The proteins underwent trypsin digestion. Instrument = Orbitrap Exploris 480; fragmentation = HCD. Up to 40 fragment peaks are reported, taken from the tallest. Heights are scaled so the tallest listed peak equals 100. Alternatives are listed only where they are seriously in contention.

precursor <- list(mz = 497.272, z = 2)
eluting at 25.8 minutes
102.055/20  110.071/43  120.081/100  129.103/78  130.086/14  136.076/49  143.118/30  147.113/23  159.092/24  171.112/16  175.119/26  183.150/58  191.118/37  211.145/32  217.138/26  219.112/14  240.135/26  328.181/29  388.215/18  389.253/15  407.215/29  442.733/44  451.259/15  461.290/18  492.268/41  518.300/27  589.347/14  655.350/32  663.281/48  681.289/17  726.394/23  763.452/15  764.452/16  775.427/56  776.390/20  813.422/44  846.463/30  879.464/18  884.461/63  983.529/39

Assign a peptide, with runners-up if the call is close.
FAWQWKK
Chance of being right: 0.99

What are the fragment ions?
imm F at 120.081 | y1-H2O at 129.103 | y5 at 775.427 | a2 at 191.118 | y6 at 846.463 | imm W at 159.092 | y1 at 147.113 | y5^2+ at 388.215 | y3 at 461.290 | y1-NH3 at 130.086 | y4 at 589.347 | b2 at 219.112
Probably mixed in: EMEKYIPIVASAHETIR/4 at m/z 497.52, with y1 at 175.119 | y3 at 389.253 | y5 at 655.350 | b5 at 681.289 | y6 at 726.394 | y7 at 813.422 | y8 at 884.461 | y9 at 983.529